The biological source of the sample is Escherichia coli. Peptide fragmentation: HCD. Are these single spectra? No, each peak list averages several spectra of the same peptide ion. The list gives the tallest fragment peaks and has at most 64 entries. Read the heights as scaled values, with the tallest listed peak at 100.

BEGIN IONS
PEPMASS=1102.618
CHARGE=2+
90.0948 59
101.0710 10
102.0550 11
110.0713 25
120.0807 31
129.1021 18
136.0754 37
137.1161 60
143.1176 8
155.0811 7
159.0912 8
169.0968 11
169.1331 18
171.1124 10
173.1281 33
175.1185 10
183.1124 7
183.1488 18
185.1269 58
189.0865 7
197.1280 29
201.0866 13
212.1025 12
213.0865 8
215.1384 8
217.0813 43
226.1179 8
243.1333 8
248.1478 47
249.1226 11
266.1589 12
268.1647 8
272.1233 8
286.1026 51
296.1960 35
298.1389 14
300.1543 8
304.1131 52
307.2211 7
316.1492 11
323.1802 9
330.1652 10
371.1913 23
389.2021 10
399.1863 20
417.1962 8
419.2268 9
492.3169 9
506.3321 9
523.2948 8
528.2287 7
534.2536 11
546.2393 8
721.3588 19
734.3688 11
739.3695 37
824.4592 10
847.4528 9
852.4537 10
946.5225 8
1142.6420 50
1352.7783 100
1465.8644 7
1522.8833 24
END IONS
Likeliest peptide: TDSIEK[Label:13C(6)15N(2)]GLPIPVVITVYADR[Label:13C(6)15N(4)]
Probability correct: 0.99
Modifications: a heavy SILAC label on K6 and a heavy SILAC label on R20; Elemental formula: C87[13C]12H164N18[15N]6O31; Explained intensity: 70%; Bonds covered: 15 of 19; Taxon: Escherichia coli
What each peak is: 102.0550 (imm(E)), 136.0754 (imm(Y)), 143.1176 (internal-GL-28), 169.1331 (internal-PV-28), 171.1124 (internal-GL), 185.1269 (y_1), 189.0865 (a_2), 197.1280 (internal-PV), 215.1384 (internal-IT), 217.0813 (b_2), 243.1333 (internal-IE), 248.1478 (internal-EK[Label:13C(6)15N(2)]-18), 266.1589 (internal-EK[Label:13C(6)15N(2)]), 268.1647 (internal-GLP), 286.1026 (b_3-18), 296.1960 (internal-PVV), 298.1389 (internal-DSI-18), 300.1543 (y_2), 304.1131 (b_3), 307.2211 (internal-K[Label:13C(6)15N(2)]GL), 316.1492 (internal-DSI), 323.1802 (internal-EK[Label:13C(6)15N(2)]G), 330.1652 (internal-SIE), 371.1913 (y_3), 389.2021 (a_4), 399.1863 (b_4-18), 417.1962 (b_4), 506.3321 (internal-PIPVV), 528.2287 (b_5-18), 534.2536 (y_4), 546.2393 (b_5), 721.3588 (b_7-18), 734.3688 (y_6), 739.3695 (b_7), 824.4592 (a_8), 847.4528 (y_7), 852.4537 (b_8), 946.5225 (y_8), 1142.6420 (y_10), 1352.7783 (y_12), 1465.8644 (y_13), 1522.8833 (y_14)